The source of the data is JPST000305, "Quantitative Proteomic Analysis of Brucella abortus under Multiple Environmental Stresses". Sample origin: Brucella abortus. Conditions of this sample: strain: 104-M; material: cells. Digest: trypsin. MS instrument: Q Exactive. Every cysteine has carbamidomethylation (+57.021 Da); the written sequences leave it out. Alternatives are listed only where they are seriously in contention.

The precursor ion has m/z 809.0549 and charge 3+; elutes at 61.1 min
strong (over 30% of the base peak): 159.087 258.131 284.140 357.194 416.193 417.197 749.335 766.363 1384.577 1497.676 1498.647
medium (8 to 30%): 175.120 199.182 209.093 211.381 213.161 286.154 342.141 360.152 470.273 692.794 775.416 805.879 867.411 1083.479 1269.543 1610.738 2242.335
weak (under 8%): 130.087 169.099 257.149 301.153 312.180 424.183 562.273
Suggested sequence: GTNSVAWVIIN[Deamidated]GESETGFSYHR 99%
Modifications: deamidation on N11; Molecular formula: C107H157N29O36; Calculated mass: 2424.1346 Da; Error: +3.4 ppm; Intensity explained: 60%; Cleavages seen: 11 of 21; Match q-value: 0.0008; Taxon: Brucella abortus; Stretches of unproven order: G1-S4, V5-V8, G12-E13, S14-E15, G17-F18, S19-Y20
Peak labels:
175.120 y1
213.161 int. VI
286.154 int. WV
301.153 int. NSV
312.180 y2
342.141 b4-H2O
357.194 int. VAW
360.152 b4
562.273 y4
692.794 y12^2+
749.335 y13^2+
766.363 y6
805.879 y14^2+
867.411 y7
1083.479 y9
1269.543 y11
1384.577 y12
1497.676 y13
1610.738 y14